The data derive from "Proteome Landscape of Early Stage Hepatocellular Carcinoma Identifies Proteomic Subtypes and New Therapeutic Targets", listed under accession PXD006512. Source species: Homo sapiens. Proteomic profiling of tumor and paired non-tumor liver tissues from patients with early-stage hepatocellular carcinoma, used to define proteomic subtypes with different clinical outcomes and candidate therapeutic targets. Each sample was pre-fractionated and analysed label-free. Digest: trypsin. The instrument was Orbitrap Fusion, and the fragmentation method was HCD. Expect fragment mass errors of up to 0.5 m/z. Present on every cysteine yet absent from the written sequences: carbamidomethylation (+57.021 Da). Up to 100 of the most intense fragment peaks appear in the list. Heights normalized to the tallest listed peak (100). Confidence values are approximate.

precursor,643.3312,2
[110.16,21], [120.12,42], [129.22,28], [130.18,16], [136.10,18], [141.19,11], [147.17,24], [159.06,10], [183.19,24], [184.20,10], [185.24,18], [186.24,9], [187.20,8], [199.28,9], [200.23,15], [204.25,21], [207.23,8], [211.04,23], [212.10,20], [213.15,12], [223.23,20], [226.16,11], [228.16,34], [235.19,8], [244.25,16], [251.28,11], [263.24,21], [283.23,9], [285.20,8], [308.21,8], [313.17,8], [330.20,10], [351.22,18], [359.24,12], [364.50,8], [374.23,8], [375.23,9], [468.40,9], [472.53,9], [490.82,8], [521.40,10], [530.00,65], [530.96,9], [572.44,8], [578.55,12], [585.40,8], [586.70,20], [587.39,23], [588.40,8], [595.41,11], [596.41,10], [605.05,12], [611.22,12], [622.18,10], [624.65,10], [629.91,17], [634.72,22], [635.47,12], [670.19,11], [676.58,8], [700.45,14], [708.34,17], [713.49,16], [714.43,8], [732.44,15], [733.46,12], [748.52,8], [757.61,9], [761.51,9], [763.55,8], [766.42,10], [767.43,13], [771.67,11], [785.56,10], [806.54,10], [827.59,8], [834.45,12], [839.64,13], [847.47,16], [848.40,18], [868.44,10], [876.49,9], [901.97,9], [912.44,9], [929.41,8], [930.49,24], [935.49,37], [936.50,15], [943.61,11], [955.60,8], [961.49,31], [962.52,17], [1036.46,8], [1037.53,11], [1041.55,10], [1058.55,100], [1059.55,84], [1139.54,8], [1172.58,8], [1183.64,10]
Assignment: LNPNFLVDFGK + a sodium ion in place of a proton (+21.982 Da) (site open)
Confidence: fairly confident, 90%
Also possible: none in contention
Source protein: Methanethiol oxidase (SELENBP1, Q13228) | Protein positions: 438-448
Peaks accounted for: 120.12 [immonium F], 147.17 [y1], 200.23 [a2], 204.25 [y2], 211.04 [b2-NH3], 228.16 [b2], 308.21 [b3-NH3], 351.22 [y3], 530.00 [y9²⁺], 587.39 [y5], 588.40 [y5 isotope], 700.45 [y6], 847.47 [y7], 935.49 [b8], 936.50 [b8 isotope], 961.49 [y8], 962.52 [y8 isotope], 1041.55 [y9-NH3], 1058.55 [y9], 1059.55 [y9 isotope], 1139.54 [b10], 1172.58 [y10]